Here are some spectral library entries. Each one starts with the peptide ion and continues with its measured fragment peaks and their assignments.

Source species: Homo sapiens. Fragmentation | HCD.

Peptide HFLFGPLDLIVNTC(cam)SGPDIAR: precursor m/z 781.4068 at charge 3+
[102.055, 8]
[104.053, 20]
[110.072, 41] "immonium H"
[120.081, 65] "immonium F"
[129.102, 60]
[130.086, 10]
[133.043, 8] "immonium C(cam)"
[136.076, 32]
[140.070, 7]
[147.113, 11]
[157.134, 7]
[159.092, 7]
[172.116, 13]
[173.129, 6]
[175.119, 11] "y1+"
[199.180, 9]
[201.124, 7]
[203.103, 10]
[215.140, 7]
[217.137, 38]
[231.098, 10]
[243.134, 7]
[245.132, 10]
[246.156, 19] "y2+"
[265.156, 20]
[285.135, 21] "b2+"
[303.904, 26]
[315.167, 6] "internal-VNT"
[326.170, 6] "internal-PLD"
[331.132, 7]
[343.158, 6]
[359.241, 22] "y3+"
[383.193, 19] "internal-GPLD"
[395.103, 30]
[398.219, 10] "b3+"
[528.285, 8]
[545.288, 9] "b4+"
[571.319, 9] "y5+"
[579.359, 6]
[602.309, 25] "b5+"
[628.341, 33] "y6+"
[715.376, 50] "y7+"
[778.146, 7]
[792.428, 24]
[804.472, 26]
[812.449, 7] "b7+"
[870.422, 7]
[875.407, 44] "y8+"
[927.471, 100] "b8+"
[954.983, 6]
[964.501, 8]
[976.455, 37] "y9+"
[1040.558, 72] "b9+"
[1050.533, 9]
[1069.072, 6]
[1072.479, 7] "y10-H2O+"
[1073.469, 25] "y10-NH3+"
[1090.494, 60] "y10+"
[1110.966, 7]
[1153.644, 36] "b10+"
[1172.543, 22] "y11-NH3+"
[1184.603, 7]
[1189.559, 40] "y11+"
[1288.965, 7]
P(correct): 99%

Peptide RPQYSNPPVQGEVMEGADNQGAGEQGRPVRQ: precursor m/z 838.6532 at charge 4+
[101.072, 4] "immonium Q"
[187.072, 4] "internal-GE"
[286.141, 4] "internal-GEV"
[294.182, 6] "internal-PPV"
[298.104, 4]
[315.131, 6] "internal-QGE"
[364.677, 4] "b6-H2O++"
[373.683, 4] "b6++"
[422.207, 9] "b7++"
[422.246, 6]
[470.738, 7] "b8++"
[499.298, 5] "y4+"
[520.271, 6] "b9++"
[577.806, 6] "y11++"
[580.309, 4]
[584.302, 7] "b10++"
[608.304, 9] "internal-PPVQGE"
[612.808, 13] "b11++"
[615.336, 7]
[617.329, 6]
[632.309, 5] "b5+"
[677.333, 11] "b12++"
[690.343, 4] "y13-NH3++"
[690.630, 4]
[698.855, 30] "y13++"
[707.366, 3]
[717.372, 4]
[718.364, 10] "a6+"
[726.867, 9] "b13++"
[729.328, 6] "b6-NH3+"
[746.358, 100] "b6+"
[756.371, 15] "y14++"
[765.682, 5]
[791.888, 9] "y15++"
[792.386, 10] "b14++"
[820.397, 51] "y16++"
[843.407, 5] "b7+"
[864.414, 6]
[869.418, 24] "y25+++"
[875.917, 5] "y17-H2O++"
[876.411, 7] "b16-H2O++"
[884.918, 34] "y17++"
[886.912, 4]
[950.441, 54] "y18++"
[999.978, 20] "y19++"
[1011.546, 8]
[1012.534, 5]
[1028.977, 3]
[1039.532, 25] "b9+"
[1064.493, 8] "y20++"
[1084.494, 5] "y21-NH3++"
[1093.009, 34] "y21++"
[1113.035, 4]
[1148.519, 10] "y22-NH3++"
[1157.039, 15] "y22++"
[1167.585, 4] "b10+"
[1168.576, 5]
[1206.584, 5] "y23++"
[1207.554, 4]
[1255.084, 4] "y24++"
[1255.607, 5]
[1256.089, 5]
[1353.663, 6] "b12+"
[1354.659, 6] "b12+ 13C"
P(correct): 99%

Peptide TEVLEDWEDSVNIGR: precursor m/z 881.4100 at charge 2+
[101.071, 9]
[102.055, 10] "immonium E"
[110.071, 21]
[115.087, 5]
[120.081, 49]
[126.055, 6]
[127.087, 6]
[129.065, 6]
[129.102, 42]
[130.065, 10]
[130.086, 5]
[136.076, 29]
[138.055, 8]
[140.070, 5]
[147.112, 6]
[157.133, 13]
[159.091, 17] "immonium W"
[171.113, 5] "internal-IG"
[173.128, 10]
[175.086, 9]
[175.119, 25] "y1+"
[183.113, 7]
[183.148, 5]
[185.092, 7]
[185.128, 5]
[185.164, 20] "internal-VL-CO"
[187.143, 7]
[197.128, 6]
[200.139, 6] "internal-NI-CO"
[201.123, 13] "internal-EV-CO"
[203.102, 32] "a2+"
[213.086, 6] "b2-H2O+"
[213.159, 19] "internal-VL"
[215.138, 13] "internal-LE-CO"
[226.118, 6]
[228.134, 6] "internal-NI"
[229.117, 6] "internal-EV"
[231.097, 100] "b2+"
[232.140, 19] "y2+"
[240.097, 7]
[243.132, 9] "internal-LE"
[284.160, 5]
[299.112, 8]
[317.123, 8]
[330.165, 40] "b3+"
[331.106, 6]
[345.225, 5] "y3+"
[358.162, 6] "internal-LED"
[398.180, 5]
[431.227, 9]
[459.266, 11] "y4+"
[558.341, 5]
[618.322, 5]
[645.367, 32] "y6+"
[760.393, 22] "y7+"
[889.436, 24] "y8+"
[933.438, 6]
[1047.473, 9]
[1075.514, 26] "y9+"
[1160.570, 10]
[1190.538, 22] "y10+"
[1301.568, 5] "y11-H2O+"
[1319.582, 17] "y11+"
[1432.663, 7] "y12+"
P(correct): 90%